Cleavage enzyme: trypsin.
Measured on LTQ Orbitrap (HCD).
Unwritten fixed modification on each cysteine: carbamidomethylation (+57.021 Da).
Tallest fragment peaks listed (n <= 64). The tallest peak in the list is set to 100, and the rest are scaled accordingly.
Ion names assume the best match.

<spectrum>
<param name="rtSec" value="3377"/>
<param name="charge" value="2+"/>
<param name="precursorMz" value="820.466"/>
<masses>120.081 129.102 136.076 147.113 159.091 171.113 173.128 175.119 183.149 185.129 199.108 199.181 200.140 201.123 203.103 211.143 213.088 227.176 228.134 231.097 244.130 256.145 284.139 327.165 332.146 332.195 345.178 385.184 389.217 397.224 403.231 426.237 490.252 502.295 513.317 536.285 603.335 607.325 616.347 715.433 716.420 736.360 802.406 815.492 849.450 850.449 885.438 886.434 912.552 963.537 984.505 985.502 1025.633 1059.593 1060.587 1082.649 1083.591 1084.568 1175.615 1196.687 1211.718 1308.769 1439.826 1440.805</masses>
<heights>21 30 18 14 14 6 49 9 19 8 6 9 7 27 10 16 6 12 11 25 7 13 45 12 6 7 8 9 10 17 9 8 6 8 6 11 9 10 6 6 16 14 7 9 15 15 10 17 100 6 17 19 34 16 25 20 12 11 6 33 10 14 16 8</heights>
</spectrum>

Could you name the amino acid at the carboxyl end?
Lysine (K)

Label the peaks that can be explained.
173.128 [a2], 1025.633 [y9], 1196.687 [y11], 129.102 [y1-H2O], 201.123 [b2], 1082.649 [y10], 716.420 [y6], 1439.826 [y14], 147.113 [y1], 327.165 [b4-H2O], 815.492 [y7], 603.335 [y5], 345.178 [b4], 426.237 [b5-H2O], 244.130 [internal-VSG], 490.252 [y4], 513.317 [y9^2]

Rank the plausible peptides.
1. TVSGVNGPLVILDQ(deam)VK, probability 0.95